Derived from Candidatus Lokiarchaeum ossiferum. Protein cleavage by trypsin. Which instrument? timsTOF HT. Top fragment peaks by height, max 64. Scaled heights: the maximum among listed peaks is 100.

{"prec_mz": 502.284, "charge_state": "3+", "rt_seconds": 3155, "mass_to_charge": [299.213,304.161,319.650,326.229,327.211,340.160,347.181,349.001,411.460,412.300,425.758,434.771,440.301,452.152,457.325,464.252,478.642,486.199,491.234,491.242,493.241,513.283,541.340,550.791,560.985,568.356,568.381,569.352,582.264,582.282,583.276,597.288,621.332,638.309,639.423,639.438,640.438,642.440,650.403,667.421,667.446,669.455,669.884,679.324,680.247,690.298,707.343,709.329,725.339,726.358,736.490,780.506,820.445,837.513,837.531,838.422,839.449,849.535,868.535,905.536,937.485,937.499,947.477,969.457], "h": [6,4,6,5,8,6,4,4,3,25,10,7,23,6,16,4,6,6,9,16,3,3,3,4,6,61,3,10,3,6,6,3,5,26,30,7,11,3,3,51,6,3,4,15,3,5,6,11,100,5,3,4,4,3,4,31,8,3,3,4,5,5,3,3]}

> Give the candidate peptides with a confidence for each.
RGLLQVISFGC(cam)VR
P(correct): 99%

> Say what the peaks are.
491.242: y4, 638.309: y5, 725.339: y6, 838.422: y7, 937.499: y8, 327.211: b3, 440.301: b4, 568.356: b5, 667.421: b6, 780.506: b7, 707.343: y6-H2O, 650.403: b6-NH3, 849.535: b8-H2O, 425.758: b8-NH3 2+, 412.300: a4

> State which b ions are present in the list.
b3, b4, b5, b6 and b7.

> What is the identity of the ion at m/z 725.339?
At m/z 725.339 the ion is y6, which denotes the last 6 residues (SFGCVR), charge 1+.